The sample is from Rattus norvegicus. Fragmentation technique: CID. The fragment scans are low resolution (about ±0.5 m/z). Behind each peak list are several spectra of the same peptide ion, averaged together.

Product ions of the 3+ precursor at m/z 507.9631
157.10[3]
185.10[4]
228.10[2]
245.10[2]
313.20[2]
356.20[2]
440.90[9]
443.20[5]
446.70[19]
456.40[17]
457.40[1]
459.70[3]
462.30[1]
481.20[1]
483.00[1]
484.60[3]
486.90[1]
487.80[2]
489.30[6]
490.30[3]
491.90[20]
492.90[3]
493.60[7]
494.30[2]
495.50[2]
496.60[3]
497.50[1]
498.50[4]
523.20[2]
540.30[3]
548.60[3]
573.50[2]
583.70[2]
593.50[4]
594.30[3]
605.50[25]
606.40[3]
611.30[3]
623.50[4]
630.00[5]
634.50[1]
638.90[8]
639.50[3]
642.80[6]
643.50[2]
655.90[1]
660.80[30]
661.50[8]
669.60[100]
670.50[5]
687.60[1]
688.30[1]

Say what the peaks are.
456.40: y8++, 491.90: y9++ +A, 605.50: y11++ +NL, 669.60: y12++ +Q, 446.70: y12+++, 185.10: b2+ +AI, 540.30: b5+ +QNL, 611.30: b6+ +A, 638.90: b12++, 660.80: y12-H2O++ or y12-NH3++

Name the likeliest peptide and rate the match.
* AIQNLASIHSLQVK [0.99]

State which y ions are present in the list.
y8, y9, y11 and y12.

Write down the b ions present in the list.
b2, b5, b6 and b12.

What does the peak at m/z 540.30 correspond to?
m/z 540.30 is due to b5+, that is, the first 5 residues (AIQNL), charge 1+.